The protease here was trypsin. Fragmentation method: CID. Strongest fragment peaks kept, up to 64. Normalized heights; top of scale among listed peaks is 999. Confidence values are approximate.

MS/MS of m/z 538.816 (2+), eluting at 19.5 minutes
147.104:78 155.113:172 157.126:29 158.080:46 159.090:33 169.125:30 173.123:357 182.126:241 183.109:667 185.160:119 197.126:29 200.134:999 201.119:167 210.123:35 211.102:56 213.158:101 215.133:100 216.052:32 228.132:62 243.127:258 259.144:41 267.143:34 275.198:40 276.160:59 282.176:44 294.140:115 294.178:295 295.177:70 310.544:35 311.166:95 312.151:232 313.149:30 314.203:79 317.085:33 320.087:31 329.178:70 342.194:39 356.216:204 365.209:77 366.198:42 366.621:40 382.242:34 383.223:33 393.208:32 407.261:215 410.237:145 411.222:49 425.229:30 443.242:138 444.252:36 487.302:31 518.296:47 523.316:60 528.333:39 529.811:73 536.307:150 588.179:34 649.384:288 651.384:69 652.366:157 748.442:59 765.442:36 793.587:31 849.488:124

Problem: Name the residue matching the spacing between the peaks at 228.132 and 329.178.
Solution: Delta = 101.046; match: threonine (T) (residue mass 101.048).

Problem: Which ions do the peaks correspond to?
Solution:
mz,ion
173.123,int. VT-CO
183.109,int. VT-H2O
185.160,int. VL-CO
200.134,a2
201.119,int. VT
210.123,b2-H2O
213.158,int. VL
215.133,int. LE-CO
228.132,b2
243.127,int. LE
294.178,y2
295.177,y2 M+1
311.166,b3-H2O
312.151,b3-NH3
313.149,b3-NH3 M+1
314.203,int. TVL
329.178,b3
342.194,int. VLE
356.216,int. LEL
407.261,y3
410.237,b4-H2O
411.222,b4-NH3
443.242,int. TVLE
444.252,int. TVLE M+1
518.296,y4-H2O
523.316,b5-H2O
529.811,precursor-H2O 2+
536.307,y4
649.384,y5
765.442,b7-H2O

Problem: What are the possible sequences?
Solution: QVTVLELFK (prob. 99%)

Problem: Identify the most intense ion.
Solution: At m/z 200.134: a2, corresponding to the first 2 residues (QV), charge 1+, minus CO.

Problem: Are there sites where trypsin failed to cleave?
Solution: No site was missed.